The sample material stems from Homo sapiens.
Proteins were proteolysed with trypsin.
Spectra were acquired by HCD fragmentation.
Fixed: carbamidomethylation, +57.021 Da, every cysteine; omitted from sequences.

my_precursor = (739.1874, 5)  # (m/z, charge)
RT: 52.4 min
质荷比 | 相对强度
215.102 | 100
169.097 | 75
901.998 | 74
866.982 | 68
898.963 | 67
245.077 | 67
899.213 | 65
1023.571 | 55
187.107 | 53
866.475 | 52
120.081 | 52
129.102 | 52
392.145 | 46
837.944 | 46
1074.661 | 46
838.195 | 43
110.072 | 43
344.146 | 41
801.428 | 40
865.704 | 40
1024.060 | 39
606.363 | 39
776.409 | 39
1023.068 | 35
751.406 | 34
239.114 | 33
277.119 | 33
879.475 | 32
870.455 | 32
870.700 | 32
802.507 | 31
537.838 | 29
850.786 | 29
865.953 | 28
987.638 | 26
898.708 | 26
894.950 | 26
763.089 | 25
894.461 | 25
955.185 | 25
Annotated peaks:
y7	802.51
y9 +GK	987.64
y10 +S	1074.66
y10²⁺	537.84
y11²⁺ +H	606.36
y15²⁺	866.48
y16²⁺ +A	902.00
y18²⁺ +NK	1023.07
y20³⁺ +EI	763.09
y21³⁺ +D	801.43
y23³⁺ +SF	879.48
y25³⁺ +NL	955.19
b2 +VD	215.10
b3 +E	344.15
y1-H2O	129.10
a2	187.11
internal-TH	239.11
internal-DE	245.08
internal-EF	277.12
internal-DEF	392.15
immonium H	110.07
immonium F	120.08
y15²⁺ iso1	866.98
y18²⁺ iso1	1023.57
Best candidate: VDEFVTHNLSFDEINKAFELMHSGKSIRTVVK at M+1 (strong)
Modified residues: none; Chemical formula: C165H260N44O50S; Calculated monoisotopic mass: 3689.8876 Da; Cleavages seen: 13 of 31; Protein: Alcohol dehydrogenase class-3 (ADH5, P11766); Observed mass: 3690.901 Da (M+1 peak); Order taken from the database: V1-D2, F4-H7, N8-L9, S10-F11, E13-I14, N15-K16, F18-M21, G24-K25, S26-K32